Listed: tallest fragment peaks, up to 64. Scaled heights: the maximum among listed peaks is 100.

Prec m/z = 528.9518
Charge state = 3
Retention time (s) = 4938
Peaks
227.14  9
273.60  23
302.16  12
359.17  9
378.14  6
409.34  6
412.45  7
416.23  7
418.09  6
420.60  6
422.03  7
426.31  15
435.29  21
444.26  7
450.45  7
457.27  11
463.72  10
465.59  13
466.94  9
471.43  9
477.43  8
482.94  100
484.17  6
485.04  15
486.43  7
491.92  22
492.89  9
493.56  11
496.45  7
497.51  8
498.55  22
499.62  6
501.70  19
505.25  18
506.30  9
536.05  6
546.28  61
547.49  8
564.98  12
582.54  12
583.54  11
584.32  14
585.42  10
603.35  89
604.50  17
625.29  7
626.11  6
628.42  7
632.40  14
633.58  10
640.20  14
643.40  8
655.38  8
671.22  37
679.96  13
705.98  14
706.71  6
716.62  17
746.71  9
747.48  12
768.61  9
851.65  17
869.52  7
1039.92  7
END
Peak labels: y3 378.14, y5 546.28, y6 603.35, y6++ 302.16, y7++ 359.17, y8++ 409.34, y13++ 679.96, b2 227.14, b4 412.45, b6 655.38, b7 768.61, b8 869.52, b8++ 435.29, b9++ 491.92, b13++ 640.20, b8-H2O++ 426.31, b9-H2O++ 482.94, y13-H2O++ or y13-NH3++ 671.22
Top hit: LINAAD[+57.0215]LTLGPAAC[+57.0215]K
How sure: fairly high
PTMs: carbamidomethylation on D6 and carbamidomethylation on C14
Intensity explained: 48%
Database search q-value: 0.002
Taxon: Gallus gallus
Measured neutral mass: 1583.834 Da

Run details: Sample organism: Gallus gallus. The study asks how the proteome of the hen egg vitelline membrane changes during 28 days of egg storage at 4 °C and at 20 °C. Membranes from freshly laid eggs and from stored eggs were pooled (six pools of four eggs per condition) and analysed by label-free GeLC-MS/MS in technical triplicate. The sample: strain: Lohmann Tradition laying hens; material: egg vitelline membrane; time: 28 days storage; treatment: storage at 20 °C. The digesting enzyme was trypsin. MS used: LTQ Orbitrap Velos. Fragment m/z values are accurate only to about 0.5.